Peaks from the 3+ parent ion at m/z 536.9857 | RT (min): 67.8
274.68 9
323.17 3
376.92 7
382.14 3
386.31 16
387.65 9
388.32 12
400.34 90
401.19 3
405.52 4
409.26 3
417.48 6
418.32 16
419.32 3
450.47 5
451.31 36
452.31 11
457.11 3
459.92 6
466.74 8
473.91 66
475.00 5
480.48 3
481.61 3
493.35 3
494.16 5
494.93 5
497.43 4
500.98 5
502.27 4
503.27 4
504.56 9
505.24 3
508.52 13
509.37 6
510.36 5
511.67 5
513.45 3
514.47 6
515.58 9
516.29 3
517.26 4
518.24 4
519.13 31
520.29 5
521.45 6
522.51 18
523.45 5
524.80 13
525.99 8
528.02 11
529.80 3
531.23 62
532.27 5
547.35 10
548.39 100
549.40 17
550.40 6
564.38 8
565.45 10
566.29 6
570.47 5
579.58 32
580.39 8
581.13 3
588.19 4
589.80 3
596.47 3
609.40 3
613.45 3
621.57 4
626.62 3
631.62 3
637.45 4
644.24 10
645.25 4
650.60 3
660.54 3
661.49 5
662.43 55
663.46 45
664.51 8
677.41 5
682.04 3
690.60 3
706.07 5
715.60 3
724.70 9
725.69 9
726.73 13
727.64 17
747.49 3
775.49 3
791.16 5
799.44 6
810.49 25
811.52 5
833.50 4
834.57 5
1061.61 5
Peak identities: y1 +K[TMTpro] (451.31), y2 +P (548.39), y2^2 (274.68), y3 +D (663.46), y4 +F (810.49), b1 +[TMTpro]-L (418.32), b3 +PF (662.43), b4 +H (799.44), b4^2 (400.34), b5^2 +F (473.91), b6 +D (1061.61), b7^2 +P (579.58), b6-H2O^2 (522.51), b1 iso1 (419.32), y1 iso1 (452.31), y2 iso1 (549.40), y3 iso1 (664.51), y4 iso1 (811.52)
Rank 1: [TMTpro]-LPFHFDPK[TMTpro]
Confidence: 99%
Alternative assignments: none
Modifications: a TMTpro tag on the N-terminus and a TMTpro tag on K8; Calculated mass: 1607.9321 Da; Backbone bonds with an ion: 6 of 7; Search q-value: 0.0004; Protein: Unconventional myosin-Vb (MYO5B, Q9ULV0); Protein positions: 665-672; Neutral mass: 1607.935 Da; Order taken from the database: P2-F3

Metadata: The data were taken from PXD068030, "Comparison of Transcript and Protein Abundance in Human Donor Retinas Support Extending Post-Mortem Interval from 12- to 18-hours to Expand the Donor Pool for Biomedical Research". The sample originates from Homo sapiens. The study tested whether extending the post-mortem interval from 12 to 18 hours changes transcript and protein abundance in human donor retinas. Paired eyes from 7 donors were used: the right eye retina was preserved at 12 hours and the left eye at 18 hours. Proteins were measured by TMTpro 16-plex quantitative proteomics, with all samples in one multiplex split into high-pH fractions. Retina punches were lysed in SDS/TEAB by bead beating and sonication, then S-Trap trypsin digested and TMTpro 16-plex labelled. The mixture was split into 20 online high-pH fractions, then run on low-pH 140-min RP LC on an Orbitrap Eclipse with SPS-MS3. Sample conditions: material: retina (macular punch inferior to fovea); mixed in multiplex: post-mortem interval 12 h and 18 h, 7 donors; fraction: high pH fraction 34% acetonitrile. For digestion, trypsin was used. Acquired on Orbitrap Eclipse with CID. Fragments were measured at unit resolution, so match them within 0.5 m/z.